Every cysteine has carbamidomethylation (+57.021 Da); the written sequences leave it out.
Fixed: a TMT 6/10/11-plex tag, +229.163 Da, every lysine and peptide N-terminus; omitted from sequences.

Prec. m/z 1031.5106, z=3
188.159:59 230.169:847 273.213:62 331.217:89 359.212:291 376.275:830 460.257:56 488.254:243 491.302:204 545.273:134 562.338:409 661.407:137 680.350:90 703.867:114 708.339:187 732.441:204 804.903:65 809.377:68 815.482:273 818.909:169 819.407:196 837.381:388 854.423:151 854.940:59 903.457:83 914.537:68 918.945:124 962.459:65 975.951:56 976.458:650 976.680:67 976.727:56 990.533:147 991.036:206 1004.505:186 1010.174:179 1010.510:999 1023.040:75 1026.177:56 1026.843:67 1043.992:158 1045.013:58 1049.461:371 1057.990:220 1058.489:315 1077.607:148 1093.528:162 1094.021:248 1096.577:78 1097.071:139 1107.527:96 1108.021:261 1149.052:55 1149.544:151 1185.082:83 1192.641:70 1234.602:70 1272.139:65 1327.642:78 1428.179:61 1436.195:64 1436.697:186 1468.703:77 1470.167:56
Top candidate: EEGYEPDKTEAEDYVM[Oxidation]AVADK (confidence 99%)
Calculated monoisotopic mass: 3091.5152 Da; Share of listed intensity explained: 61%; Backbone bonds with an ion: 18 of 20; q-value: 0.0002; Protein match: Microtubule-associated protein 1B (Map1b, P14873); Species: Mus musculus; Precursor neutral mass: 3091.510 Da
Annotated peaks:
whole tag: 230.169
y(1): 376.275
b(13)^2+: 976.458
y(3): 562.338
b(5): 837.381
b(7): 1049.461
b(14)^2+ iso1: 1058.489
b(1): 359.212
y(6)-64: 815.482
b(2): 488.254
b(14)^2+: 1057.990
y(2): 491.302
y(5): 732.441
b(10)^2+ iso1: 819.407
b(4): 708.339
prec-64^3+: 1010.174
b(10)^2+: 818.909
b(11)^2+: 854.423
y(8)-64: 1077.607
y(4): 661.407
b(3): 545.273
b(12)^2+: 918.945
b(8)^2+: 703.867
b(15)^2+: 1107.527
a(1): 331.217
y(9)-64: 1192.641
a(2): 460.257

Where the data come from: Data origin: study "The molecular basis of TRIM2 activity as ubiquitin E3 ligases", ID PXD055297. The study covers Homo sapiens and Mus musculus. Sample conditions: method: TMT isobaric labelling, high pH reversed-phase fractionation, nanoLC-MS/MS DDA; fraction: fraction 7. The digestion used trypsin. Method used for fragmentation: HCD.